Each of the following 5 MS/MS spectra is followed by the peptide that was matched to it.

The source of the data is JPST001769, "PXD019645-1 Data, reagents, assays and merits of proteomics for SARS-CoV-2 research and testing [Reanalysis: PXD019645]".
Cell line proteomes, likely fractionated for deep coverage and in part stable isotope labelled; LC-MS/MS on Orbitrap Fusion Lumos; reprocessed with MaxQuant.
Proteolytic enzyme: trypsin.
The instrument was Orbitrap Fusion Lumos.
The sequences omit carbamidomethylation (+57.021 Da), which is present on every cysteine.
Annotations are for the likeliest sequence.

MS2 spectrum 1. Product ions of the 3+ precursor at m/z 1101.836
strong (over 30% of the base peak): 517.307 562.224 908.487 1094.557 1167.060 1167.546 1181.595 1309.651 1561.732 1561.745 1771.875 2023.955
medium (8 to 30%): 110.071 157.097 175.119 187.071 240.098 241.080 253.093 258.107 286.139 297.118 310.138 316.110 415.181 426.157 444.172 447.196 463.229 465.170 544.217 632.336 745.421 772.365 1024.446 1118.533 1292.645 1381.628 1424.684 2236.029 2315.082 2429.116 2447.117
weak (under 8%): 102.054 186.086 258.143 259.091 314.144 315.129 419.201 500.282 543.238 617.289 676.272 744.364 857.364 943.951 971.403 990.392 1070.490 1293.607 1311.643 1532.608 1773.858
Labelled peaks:
175.119: y1 +R
517.307: y4 +QTL
632.336: y5 +D
745.421: y6 +L
908.487: y7 +Y
1094.557: y8 +W
1181.595: y9 +S
1309.651: y10 +Q
1424.684: y11 +D
1561.745: y12 +H
1771.875: y14 +PI
943.951: y15^2+ +D
2023.955: y16 +H
2236.029: y18 +PD
1118.533: y18^2+
1167.060: y19^2+ +P
2447.117: y20 +N
157.097: b2 +VG
286.139: b3 +E
415.181: b4 +E
543.238: b5 +Q
857.364: b8 +GQE
971.403: b9 +N
1532.608: b14
500.282: y4-NH3
1292.645: y10-NH3
772.365: y12-H2O^2+
2315.082: y19-H2O
2429.116: y20-H2O
258.143: a3
186.086: int QG
187.071: int GE
240.098: int EQ-H2O
241.080: int EE-H2O
253.093: int DH
258.107: int EQ
259.091: int EE
297.118: int EQG-H2O
310.138: int PPD
314.144: int QGQ
315.129: int EQG
316.110: int GEE
444.172: int GEEQ
447.196: int PPDH
463.229: int HDPI
465.170: int PDHD
562.224: int PPDHD
102.054: imm. E
110.071: imm. H
Call: VGEEQGQENPPDHDPIHDQSWYLDQTLR
Confidence: 0.99
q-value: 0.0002; Precursor neutral mass: 3302.486 Da; Order not shown by the fragments: V1-G2, G6-E8, P11-D12, P15-I16, Q25-L27

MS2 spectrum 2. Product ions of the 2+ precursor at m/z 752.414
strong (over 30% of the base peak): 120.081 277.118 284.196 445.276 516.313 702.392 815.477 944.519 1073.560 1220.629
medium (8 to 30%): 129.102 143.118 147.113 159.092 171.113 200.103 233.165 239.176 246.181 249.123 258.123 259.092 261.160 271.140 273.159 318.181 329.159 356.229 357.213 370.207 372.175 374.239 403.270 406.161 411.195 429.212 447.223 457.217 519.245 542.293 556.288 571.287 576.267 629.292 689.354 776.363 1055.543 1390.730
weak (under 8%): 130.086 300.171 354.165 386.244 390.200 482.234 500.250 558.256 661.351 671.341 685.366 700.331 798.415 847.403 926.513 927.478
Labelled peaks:
147.113: y1 +K
246.181: y2 +V
374.239: y3 +Q
445.276: y4 +A
516.313: y5 +A
702.392: y6 +W
815.477: y7 +L
944.519: y8 +E
1073.560: y9 +E
1220.629: y10 +F
1390.730: y12 +GL
171.113: b2 +LG
284.196: b3 +L
689.354: b6 +FEE
129.102: y1-H2O
130.086: y1-NH3
356.229: y3-H2O
357.213: y3-NH3
685.366: y6-NH3
926.513: y8-H2O
1055.543: y9-H2O
542.293: b5-H2O
671.341: b6-H2O
143.118: a2
661.351: a6
200.103: int AQ
233.165: int LF-CO
249.123: int FE-CO
258.123: int WA
259.092: int EE
261.160: int LF
271.140: int AAQ
277.118: int FE
300.171: int LW
318.181: int GLF
329.159: int WAA
354.165: int EEL-H2O
370.207: int AAQV
372.175: int EEL
390.200: int LFE
406.161: int FEE
429.212: int ELW
447.223: int GLFE
457.217: int WAAQ
500.250: int ELWA
519.245: int LFEE
558.256: int EELW
120.081: imm. F
159.092: imm. W
Call: LGLFEELWAAQVK
Confidence: 0.99
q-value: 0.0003; Precursor neutral mass: 1502.813 Da; Order not shown by the fragments: none

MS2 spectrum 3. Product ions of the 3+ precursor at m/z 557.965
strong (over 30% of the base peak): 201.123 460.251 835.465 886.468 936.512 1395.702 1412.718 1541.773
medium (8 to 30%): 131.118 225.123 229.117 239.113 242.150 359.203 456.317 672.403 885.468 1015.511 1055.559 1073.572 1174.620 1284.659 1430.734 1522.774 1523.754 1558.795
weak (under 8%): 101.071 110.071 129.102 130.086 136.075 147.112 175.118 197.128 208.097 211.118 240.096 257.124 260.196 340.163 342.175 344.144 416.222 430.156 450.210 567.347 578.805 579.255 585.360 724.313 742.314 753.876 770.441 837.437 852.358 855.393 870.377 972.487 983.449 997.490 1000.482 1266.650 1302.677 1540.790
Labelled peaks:
175.118: y1 +R
359.203: y3 +PS
460.251: y4 +T
672.403: y6 +IV
835.465: y7 +Y
936.512: y8 +T
1073.572: y9 +H
1174.620: y10 +T
1302.677: y11 +Q
1430.734: y12 +Q
1558.795: y13 +Q
242.150: b2 +IQ
1000.482: b8
342.175: y3-NH3
1055.559: y9-H2O
578.805: y10-H2O^2+
1284.659: y11-H2O
1412.718: y12-H2O
1540.790: y13-H2O
1541.773: y13-NH3
225.123: b2-NH3
983.449: b8-NH3
972.487: a8
201.123: int VT
211.118: int TH-CO
239.113: int TH
257.124: int QQ
340.163: int THT
101.071: imm. Q
110.071: imm. H
136.075: imm. Y
Call: IQQQTHTYIVTPSR
Confidence: 0.99
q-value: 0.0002; Precursor neutral mass: 1670.873 Da; Order not shown by the fragments: I9-V10, P12-S13

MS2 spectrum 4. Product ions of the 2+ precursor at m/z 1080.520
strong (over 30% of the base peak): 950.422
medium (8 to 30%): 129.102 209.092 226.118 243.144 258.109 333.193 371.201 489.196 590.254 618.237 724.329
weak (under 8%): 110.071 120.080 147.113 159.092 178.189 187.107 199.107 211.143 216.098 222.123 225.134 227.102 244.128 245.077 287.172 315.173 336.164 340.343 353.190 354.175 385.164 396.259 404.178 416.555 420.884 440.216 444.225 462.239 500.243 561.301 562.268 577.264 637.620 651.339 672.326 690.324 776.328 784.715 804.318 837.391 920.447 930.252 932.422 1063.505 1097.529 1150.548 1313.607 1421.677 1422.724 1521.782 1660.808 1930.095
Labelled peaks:
147.113: y1 +K
333.193: y2 +W
462.239: y3 +E
577.264: y4 +D
724.329: y5 +F
950.422: y7 +PE
1063.505: y8 +I
1150.548: y9 +S
1313.607: y10 +Y
1660.808: y13 +LSF
243.144: b2 +NK
371.201: b3 +Q
500.243: b4 +E
1097.529: b9
129.102: y1-H2O
444.225: y3-H2O
932.422: y7-H2O
225.134: b2-H2O
226.118: b2-NH3
353.190: b3-H2O
354.175: b3-NH3
199.107: int PE-CO
209.092: int PE-H2O
211.143: int IP
227.102: int PE
245.077: int DE
258.109: int QE
489.196: int PEFD
804.318: int PEFDEW
120.080: imm. F
159.092: imm. W
Call: NKQELSFYSIPEFDEWK
Confidence: 0.99
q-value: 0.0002; Precursor neutral mass: 2159.025 Da; Order not shown by the fragments: N1-K2, L5-F7, P11-E12

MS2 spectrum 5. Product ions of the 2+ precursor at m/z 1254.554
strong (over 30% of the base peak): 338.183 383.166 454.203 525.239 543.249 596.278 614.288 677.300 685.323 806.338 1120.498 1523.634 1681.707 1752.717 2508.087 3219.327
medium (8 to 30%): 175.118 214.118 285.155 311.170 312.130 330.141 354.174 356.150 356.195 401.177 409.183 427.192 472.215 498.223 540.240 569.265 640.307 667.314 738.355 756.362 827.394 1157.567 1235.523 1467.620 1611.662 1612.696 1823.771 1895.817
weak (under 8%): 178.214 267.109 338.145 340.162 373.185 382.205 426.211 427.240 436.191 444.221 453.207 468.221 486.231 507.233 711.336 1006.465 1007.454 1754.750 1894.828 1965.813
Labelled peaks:
175.118: y1 +R
338.183: y2 +Y
453.207: y3 +D
540.240: y4 +S
677.300: y5 +H
806.338: y6 +E
1006.465: y8 +SI
1120.498: y9 +N
1235.523: y10 +D
1523.634: y14
1681.707: y16 +AS
1752.717: y17 +A
1823.771: y18 +A
1894.828: y19 +A
330.141: b5
401.177: b6 +A
472.215: b7 +A
543.249: b8 +A
614.288: b9 +A
685.323: b10 +A
756.362: b11 +A
827.394: b12 +A
312.130: b5-H2O
383.166: b6-H2O
454.203: b7-H2O
525.239: b8-H2O
596.278: b9-H2O
667.314: b10-H2O
738.355: b11-H2O
373.185: a6
444.221: a7
2508.087: precursor
214.118: int AAA
267.109: int EH
285.155: int AAAA
Call: GGGSAAAAAAAAASGGSSDNSIEHSDYR
Confidence: 0.99
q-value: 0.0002; Precursor neutral mass: 2507.093 Da; Order not shown by the fragments: G1-A5, A13-S14, G15-S18, S21-I22